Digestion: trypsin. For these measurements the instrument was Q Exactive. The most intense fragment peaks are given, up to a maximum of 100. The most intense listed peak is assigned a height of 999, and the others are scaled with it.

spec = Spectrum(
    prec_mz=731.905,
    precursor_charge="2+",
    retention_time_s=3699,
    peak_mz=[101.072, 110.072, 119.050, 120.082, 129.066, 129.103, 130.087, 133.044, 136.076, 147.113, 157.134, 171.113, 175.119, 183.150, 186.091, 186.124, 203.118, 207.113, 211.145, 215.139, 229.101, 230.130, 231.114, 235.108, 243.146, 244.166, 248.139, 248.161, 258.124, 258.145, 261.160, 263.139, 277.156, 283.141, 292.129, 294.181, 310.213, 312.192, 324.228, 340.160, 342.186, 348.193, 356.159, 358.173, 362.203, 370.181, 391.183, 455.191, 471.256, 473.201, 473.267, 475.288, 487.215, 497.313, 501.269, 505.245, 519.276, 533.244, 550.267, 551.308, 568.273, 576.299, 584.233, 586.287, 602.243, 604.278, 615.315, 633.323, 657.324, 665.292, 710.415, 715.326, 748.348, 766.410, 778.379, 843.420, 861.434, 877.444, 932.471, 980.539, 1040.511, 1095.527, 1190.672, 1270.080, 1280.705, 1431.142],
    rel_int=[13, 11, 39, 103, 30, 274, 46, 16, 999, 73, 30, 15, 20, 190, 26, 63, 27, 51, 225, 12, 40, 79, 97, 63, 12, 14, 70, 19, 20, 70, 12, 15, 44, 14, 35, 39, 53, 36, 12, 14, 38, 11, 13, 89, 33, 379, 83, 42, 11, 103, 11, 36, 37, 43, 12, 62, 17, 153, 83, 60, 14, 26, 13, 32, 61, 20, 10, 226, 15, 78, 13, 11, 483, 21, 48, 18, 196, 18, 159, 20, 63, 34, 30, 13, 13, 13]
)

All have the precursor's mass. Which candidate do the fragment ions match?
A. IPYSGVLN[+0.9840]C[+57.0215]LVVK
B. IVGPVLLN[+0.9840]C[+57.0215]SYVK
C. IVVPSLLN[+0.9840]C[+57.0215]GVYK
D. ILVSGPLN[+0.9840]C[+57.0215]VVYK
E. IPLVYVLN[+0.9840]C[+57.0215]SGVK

E.

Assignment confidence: 99%
Annotation: 136.076 -> Imm-Y, 129.103 -> y1-H2O+, 211.145 -> b2+, 183.150 -> a2+, 533.244 -> y5-NH3+, 550.267 -> y5+, 665.292 -> y6+, 147.113 -> y1+, 1040.511 -> y9+, 310.213 -> int. PLV, 778.379 -> y7+, 130.087 -> y1-NH3+, 877.444 -> y8+, 133.044 -> Imm-C(cam), 324.228 -> b3+